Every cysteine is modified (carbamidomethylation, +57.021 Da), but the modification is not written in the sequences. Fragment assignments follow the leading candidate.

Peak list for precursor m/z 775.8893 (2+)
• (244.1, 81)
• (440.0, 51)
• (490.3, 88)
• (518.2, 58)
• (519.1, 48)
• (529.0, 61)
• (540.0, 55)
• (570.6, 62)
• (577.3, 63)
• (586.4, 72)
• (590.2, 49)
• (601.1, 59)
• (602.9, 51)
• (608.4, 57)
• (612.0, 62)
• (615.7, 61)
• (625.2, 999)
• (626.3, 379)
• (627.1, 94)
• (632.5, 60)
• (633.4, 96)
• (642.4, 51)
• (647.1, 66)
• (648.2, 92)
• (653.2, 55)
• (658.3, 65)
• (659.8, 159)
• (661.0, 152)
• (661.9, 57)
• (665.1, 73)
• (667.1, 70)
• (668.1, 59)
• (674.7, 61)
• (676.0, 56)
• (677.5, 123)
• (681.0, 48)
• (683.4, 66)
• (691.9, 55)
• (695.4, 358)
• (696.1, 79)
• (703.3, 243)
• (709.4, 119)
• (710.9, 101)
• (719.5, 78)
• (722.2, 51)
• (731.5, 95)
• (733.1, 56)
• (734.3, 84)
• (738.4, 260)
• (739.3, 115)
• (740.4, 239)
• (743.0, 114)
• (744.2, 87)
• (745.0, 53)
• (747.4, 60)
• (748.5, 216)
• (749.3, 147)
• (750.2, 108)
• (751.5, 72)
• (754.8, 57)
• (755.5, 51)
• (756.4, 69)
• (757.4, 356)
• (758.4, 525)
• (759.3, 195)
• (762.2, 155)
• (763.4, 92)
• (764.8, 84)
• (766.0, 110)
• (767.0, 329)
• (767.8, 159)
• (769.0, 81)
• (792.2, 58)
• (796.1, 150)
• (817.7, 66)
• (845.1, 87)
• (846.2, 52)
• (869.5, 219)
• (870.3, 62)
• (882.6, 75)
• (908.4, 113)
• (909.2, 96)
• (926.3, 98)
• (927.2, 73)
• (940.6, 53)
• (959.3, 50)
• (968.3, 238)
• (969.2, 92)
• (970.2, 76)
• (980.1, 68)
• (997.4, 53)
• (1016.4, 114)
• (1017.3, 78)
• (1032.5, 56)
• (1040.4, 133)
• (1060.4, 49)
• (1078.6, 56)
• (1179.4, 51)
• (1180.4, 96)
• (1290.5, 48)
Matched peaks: {"y2": 244.1, "y6": 625.2, "y7": 738.4, "y8": 869.5, "y9": 1016.4, "y10": 1179.4, "b8": 926.3, "b5-NH3": 518.2, "b6-NH3": 665.1, "b7-NH3": 796.1, "b8-H2O": 908.4, "b12-NH3": 1290.5, "precursor-H2O++": 767.0, "y6 isotope": 626.3, "y7 isotope": 739.3, "y8 isotope": 870.3, "b8 isotope": 927.2, "y9 isotope": 1017.3}
Peptide call: LGSNYM[+15.9949]MLPVNAPK
Probability correct: 95%
Next best: nothing close
Mods: oxidation on M6
Monoisotopic mass: 1549.7633 Da
Error: +0.5 ppm
Backbone bonds with an ion: 6 of 13

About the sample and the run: Cleavage enzyme: trypsin. Which fragmentation method? CID. Fragments were measured at unit resolution, so match them within 0.5 m/z.